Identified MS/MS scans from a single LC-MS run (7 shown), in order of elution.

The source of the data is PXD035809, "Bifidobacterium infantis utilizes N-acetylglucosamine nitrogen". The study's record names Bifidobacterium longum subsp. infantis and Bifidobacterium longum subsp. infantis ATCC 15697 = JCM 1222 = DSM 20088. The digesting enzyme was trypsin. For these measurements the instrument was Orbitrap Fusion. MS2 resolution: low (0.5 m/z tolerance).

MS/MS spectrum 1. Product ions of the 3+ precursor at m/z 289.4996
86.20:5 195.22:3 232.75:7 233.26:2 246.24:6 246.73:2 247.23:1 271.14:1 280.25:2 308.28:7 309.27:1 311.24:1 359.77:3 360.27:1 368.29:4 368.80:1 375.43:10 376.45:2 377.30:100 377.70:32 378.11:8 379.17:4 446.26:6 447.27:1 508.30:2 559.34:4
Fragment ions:
- 377.30: y(7)^2
- 375.43: y(3)
- 308.28: b(3)
- 446.26: y(4)
- 246.24: y(2)
- 559.34: y(5)
- 368.29: y(7)-18^2
- 246.73: b(5)^2
- 376.45: y(3) isotope
- 447.27: y(4) isotope
Peptide call: IGHIAEAR [firm]
Formula: C37H63N13O11
Calculated monoisotopic mass: 865.4770 Da
Share of listed intensity explained: 65%
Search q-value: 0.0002

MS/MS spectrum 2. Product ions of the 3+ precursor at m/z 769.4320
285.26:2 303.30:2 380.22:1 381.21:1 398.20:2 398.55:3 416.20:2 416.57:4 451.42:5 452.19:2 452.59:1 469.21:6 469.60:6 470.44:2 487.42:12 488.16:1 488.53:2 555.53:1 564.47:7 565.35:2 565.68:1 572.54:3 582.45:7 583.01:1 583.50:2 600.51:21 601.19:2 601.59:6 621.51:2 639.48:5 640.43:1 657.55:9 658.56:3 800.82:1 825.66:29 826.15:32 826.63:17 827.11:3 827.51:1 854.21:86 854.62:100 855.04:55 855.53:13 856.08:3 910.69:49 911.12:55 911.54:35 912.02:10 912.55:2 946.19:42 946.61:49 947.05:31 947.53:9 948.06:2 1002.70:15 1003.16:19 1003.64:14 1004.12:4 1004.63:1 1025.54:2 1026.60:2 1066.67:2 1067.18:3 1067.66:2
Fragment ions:
- 854.21: y(16)^2
- 910.69: y(17)^2
- 946.19: y(18)^2
- 825.66: y(15)^2 or a(10)
- 600.51: b(7)
- 1002.70: y(19)^2
- 487.42: b(6)
- 657.55: b(8)
- 582.45: b(7)-18
- 639.48: b(8)-18
- 658.56: b(8) isotope
- 303.30: b(4)
- 416.20: b(5)
- 640.43: b(8)-18 isotope
Peptide call: SSGALAIGPVLQGLNKPVNDLSR [good]
Formula: C100H172N30O32
Calculated monoisotopic mass: 2305.2754 Da
Share of listed intensity explained: 35%
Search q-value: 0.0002

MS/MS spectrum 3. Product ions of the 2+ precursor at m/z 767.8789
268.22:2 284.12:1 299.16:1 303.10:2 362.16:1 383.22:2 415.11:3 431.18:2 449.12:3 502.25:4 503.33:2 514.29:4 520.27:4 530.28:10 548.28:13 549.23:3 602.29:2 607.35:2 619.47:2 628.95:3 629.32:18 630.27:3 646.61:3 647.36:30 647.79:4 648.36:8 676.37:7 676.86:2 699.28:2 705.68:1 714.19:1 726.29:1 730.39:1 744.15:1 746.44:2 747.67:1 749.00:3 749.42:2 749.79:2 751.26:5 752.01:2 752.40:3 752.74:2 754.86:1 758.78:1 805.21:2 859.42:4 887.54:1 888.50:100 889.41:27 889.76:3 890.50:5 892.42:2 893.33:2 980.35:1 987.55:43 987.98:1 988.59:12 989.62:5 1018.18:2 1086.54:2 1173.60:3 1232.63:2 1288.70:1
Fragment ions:
- 888.50: y(7)
- 987.55: y(8)
- 647.36: b(6)
- 889.41: y(7) isotope
- 629.32: b(6)-18
- 548.28: b(5)
- 530.28: b(5)-18
- 676.37: y(5)
- 859.42: b(8)
- 520.27: a(5)
- 630.27: b(6)-18 isotope
- 449.12: b(4)
- 549.23: b(5) isotope
- 1173.60: y(10)
- 1086.54: y(9)
- 431.18: b(4)-18
- 1232.63: b(11)
Peptide call: FVDSVVPDPFEQR [firm]
Formula: C70H103N17O22
Calculated monoisotopic mass: 1533.7464 Da
Share of listed intensity explained: 70%
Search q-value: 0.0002

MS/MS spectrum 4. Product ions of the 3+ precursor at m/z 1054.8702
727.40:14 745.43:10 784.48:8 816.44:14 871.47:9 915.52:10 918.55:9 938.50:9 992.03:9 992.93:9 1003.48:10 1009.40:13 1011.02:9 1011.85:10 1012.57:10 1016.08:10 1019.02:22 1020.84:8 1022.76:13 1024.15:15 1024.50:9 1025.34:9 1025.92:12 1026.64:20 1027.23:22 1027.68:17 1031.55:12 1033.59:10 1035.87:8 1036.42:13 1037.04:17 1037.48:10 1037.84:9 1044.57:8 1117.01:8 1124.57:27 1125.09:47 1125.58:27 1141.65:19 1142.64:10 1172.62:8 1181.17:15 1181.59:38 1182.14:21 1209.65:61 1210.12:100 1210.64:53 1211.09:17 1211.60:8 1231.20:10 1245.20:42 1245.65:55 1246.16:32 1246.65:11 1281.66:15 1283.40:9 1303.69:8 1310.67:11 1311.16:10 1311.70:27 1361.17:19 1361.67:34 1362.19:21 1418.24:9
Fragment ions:
- 1209.65: y(22)^2
- 1245.20: y(23)^2
- 1181.59: y(21)^2
- 1361.67: y(25)^2
- 1124.57: y(20)^2 or y(11)-17
- 1141.65: y(11) or b(12)
- 727.40: b(8)-18
- 816.44: y(8)
- 1310.67: y(24)^2
- 1011.85: y(18)^2 or b(19)^2
- 915.52: b(10)
- 745.43: b(8)
- 918.55: y(16)^2
- 784.48: b(9)-18
- 1117.01: b(21)^2
Peptide call: VASALTMAGLEPADFLDRYPIDLSGGQAQR [good]
Formula: C138H220N38O45S
Calculated monoisotopic mass: 3161.5815 Da
Share of listed intensity explained: 27%
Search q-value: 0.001

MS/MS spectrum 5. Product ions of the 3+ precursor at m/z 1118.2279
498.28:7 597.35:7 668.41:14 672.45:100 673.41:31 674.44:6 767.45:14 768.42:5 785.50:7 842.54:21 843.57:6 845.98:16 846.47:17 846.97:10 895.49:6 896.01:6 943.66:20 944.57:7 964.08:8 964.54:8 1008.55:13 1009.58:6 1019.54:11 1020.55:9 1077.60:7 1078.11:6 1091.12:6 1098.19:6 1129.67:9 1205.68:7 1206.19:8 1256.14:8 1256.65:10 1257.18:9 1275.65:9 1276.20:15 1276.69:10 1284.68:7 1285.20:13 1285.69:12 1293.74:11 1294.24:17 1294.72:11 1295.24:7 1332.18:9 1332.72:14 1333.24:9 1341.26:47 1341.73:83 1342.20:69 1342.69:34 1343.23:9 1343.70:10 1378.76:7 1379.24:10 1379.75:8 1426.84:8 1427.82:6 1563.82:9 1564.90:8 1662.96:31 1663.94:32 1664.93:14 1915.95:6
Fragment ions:
- 672.45: y(6)
- 1341.26: b(27)^2
- 1663.94: b(17) isotope
- 673.41: y(6) isotope
- 1662.96: b(17)
- 842.54: y(8)
- 943.66: y(9)
- 845.98: y(16)^2
- 668.41: b(7)
- 767.45: b(8)
- 1008.55: b(11)-18
- 1293.74: y(25)^2
- 1129.67: y(11)
- 1563.82: b(16)
- 1332.18: b(27)-18^2
- 1275.65: b(26)-18^2
- 1426.84: b(15)
- 964.08: y(18)^2
- 1564.90: b(16) isotope
- 1256.14: b(25)^2
- 1205.68: b(24)^2
- 597.35: b(6)
- 1378.76: y(27)^2
- 498.28: b(5)
- 785.50: y(7)
- 944.57: y(9) isotope
- 843.57: y(8) isotope
- 895.49: y(17)^2
- 1427.82: b(15) isotope
- 768.42: b(8) isotope
Peptide call: (pyro)-QVTADVAVSTASSLLHVPFSTEGETGIPAEDLK [good]
Formula: C147H234N36O53
Calculated monoisotopic mass: 3351.6722 Da
Share of listed intensity explained: 50%
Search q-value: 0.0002

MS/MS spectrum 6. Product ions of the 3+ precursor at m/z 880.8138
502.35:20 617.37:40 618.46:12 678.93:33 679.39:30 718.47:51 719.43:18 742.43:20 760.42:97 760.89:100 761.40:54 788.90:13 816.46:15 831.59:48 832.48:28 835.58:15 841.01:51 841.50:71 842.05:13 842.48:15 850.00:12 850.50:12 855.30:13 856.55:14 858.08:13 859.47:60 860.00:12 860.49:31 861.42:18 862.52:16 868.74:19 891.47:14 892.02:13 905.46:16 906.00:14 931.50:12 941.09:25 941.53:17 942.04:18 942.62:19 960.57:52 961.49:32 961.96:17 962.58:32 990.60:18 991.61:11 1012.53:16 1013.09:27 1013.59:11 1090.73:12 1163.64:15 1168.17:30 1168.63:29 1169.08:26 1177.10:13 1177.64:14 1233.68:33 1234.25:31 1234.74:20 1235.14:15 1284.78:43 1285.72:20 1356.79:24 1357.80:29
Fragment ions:
- 760.42: b(7)
- 859.47: b(8)
- 960.57: b(9)
- 841.01: y(15)^2
- 718.47: y(6)
- 831.59: y(7)
- 1284.78: b(12)
- 617.37: y(5)
- 1233.68: b(23)^2
- 678.93: y(12)^2
- 961.49: b(9) isotope
- 1168.17: b(22)-18^2
- 832.48: y(7) isotope
- 941.09: y(17)^2
- 1356.79: y(12)
- 502.35: y(4)
- 742.43: b(7)-18
- 1285.72: b(12) isotope
- 990.60: y(18)^2
- 719.43: y(6) isotope
- 905.46: b(17)^2
- 1012.53: b(19)^2
- 891.47: y(16)^2
- 1177.10: b(22)^2
- 618.46: y(5) isotope
Peptide call: LFPMATVVTPNIPEAEVLTDTLIR [good]
Formula: C120H198N28O36S
Calculated monoisotopic mass: 2639.4244 Da
Share of listed intensity explained: 48%
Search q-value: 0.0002

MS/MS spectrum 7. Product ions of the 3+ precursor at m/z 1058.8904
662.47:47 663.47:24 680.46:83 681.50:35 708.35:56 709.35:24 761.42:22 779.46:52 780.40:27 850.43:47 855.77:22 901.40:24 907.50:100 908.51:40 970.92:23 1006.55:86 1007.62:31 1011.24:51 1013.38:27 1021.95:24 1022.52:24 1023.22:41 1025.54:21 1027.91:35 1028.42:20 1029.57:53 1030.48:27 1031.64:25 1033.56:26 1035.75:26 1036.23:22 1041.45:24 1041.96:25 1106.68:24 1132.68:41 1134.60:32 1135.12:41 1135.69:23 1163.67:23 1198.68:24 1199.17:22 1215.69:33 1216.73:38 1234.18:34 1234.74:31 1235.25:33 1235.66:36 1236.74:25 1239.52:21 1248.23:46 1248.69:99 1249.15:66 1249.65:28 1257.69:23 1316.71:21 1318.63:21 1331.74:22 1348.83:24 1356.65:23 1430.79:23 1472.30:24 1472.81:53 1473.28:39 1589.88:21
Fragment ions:
- 907.50: y(9)
- 1006.55: y(10)
- 680.46: b(7)
- 708.35: y(6)
- 779.46: y(7)
- 850.43: y(8)
- 662.47: b(7)-18
- 1248.23: y(25)^2
- 1132.68: b(11)
- 1135.12: b(23)^2
- 908.51: y(9) isotope
- 1235.66: y(13)
- 681.50: b(7) isotope
- 1234.18: b(26)^2
- 1007.62: y(10) isotope
- 780.40: y(7) isotope
- 1236.74: y(13) isotope
- 1198.68: b(25)^2
- 1021.95: y(21)^2
- 663.47: b(7)-18 isotope
- 1472.30: b(30)^2
- 709.35: y(6) isotope
- 970.92: b(19)^2
- 761.42: y(7)-18
- 1316.71: b(13) or y(14)-18
Peptide call: LLPVGTVPPEEPSSPLVQVASAVGAAMDMVGR [good]
Formula: C139H232N36O44S2
Calculated monoisotopic mass: 3173.6465 Da
Share of listed intensity explained: 46%
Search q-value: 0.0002